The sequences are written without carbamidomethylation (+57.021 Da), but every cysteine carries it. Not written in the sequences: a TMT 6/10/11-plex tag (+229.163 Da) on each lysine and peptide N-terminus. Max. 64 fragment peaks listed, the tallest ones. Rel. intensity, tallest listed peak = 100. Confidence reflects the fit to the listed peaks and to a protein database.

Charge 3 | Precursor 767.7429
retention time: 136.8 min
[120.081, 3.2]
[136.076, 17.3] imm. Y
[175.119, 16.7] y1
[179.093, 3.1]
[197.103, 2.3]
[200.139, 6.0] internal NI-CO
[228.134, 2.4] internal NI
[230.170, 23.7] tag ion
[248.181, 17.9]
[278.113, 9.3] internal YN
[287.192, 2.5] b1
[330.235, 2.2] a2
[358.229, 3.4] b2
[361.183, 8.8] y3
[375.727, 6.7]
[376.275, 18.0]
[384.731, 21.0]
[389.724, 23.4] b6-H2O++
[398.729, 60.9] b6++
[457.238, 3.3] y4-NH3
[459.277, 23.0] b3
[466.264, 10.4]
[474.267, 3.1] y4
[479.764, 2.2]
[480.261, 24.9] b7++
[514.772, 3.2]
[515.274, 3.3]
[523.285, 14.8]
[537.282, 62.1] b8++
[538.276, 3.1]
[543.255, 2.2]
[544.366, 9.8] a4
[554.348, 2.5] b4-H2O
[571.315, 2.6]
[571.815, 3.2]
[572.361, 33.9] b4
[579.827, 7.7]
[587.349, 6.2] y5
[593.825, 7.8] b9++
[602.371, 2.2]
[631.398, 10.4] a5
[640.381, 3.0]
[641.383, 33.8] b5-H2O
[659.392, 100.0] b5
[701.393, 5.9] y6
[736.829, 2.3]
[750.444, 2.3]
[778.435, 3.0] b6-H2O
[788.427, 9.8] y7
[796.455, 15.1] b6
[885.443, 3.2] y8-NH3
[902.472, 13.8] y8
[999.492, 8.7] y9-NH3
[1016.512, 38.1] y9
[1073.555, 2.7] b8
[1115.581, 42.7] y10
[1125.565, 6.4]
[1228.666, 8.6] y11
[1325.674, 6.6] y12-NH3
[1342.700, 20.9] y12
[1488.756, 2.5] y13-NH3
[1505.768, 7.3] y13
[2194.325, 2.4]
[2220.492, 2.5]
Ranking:
1. GATLSHYNIVNNSNILGER - 0.99
Modifications: only the fixed ones; Precursor error: -0.3 ppm; Share of listed intensity explained: 82%; Bonds covered: 17 of 18; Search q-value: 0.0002; Source protein: Medium-chain acyl-CoA ligase ACSF2, mitochondrial (ACSF2, Q96CM8); Location: 272-290; Measured neutral mass: 2300.207 Da

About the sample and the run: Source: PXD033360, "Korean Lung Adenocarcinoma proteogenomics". Sample source (organism): Homo sapiens. Experimental condition: material: lung tissue; clinical group: never-smoker lung adenocarcinoma without EGFR or ALK alteration; extract: tryptic peptides, high-pH reversed-phase fraction, global proteome; fraction: 24. Digestion enzyme: trypsin. MS instrument: Q Exactive | fragmentation: HCD.